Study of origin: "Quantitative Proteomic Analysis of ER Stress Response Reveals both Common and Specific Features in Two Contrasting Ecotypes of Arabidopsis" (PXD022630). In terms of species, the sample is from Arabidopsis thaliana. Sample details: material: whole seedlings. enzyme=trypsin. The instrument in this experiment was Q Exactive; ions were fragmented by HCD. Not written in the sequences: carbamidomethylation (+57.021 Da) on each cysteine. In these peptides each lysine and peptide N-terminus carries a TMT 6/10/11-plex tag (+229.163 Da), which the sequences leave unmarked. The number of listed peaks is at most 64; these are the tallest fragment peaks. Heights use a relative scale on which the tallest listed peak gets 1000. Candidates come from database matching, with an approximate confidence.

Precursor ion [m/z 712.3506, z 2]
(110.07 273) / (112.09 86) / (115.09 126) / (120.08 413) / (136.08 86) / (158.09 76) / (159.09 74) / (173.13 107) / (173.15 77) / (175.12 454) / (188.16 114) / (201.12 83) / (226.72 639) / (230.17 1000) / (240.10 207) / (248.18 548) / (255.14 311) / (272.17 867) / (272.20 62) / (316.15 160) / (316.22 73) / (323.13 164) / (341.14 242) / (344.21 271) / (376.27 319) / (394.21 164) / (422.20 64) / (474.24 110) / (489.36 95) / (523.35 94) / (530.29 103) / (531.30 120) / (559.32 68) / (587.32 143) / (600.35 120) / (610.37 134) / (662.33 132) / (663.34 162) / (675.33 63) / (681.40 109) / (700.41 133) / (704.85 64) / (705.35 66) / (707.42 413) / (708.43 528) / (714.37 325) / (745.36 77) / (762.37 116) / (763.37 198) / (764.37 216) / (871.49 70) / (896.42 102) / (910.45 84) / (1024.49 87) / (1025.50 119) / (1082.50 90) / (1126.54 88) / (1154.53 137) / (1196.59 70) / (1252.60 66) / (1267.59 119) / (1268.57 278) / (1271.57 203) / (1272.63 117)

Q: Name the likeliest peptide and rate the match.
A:
1. NWMTFNEPR - near certain, 99%

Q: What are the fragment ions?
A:
  112.09 imm. R-NH3
  120.08 imm. F
  158.09 y1-NH3
  159.09 imm. W
  175.12 y1
  230.17 cleaved tag
  255.14 y2-NH3
  272.17 y2
  316.22 a1
  323.13 internal-NEP-H2O
  341.14 internal-NEP
  344.21 b1
  530.29 b2
  662.33 y5
  745.36 b4-NH3
  762.37 b4
  763.37 y6

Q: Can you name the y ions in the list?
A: y1, y2, y5 and y6.

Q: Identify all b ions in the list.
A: b1, b2 and b4.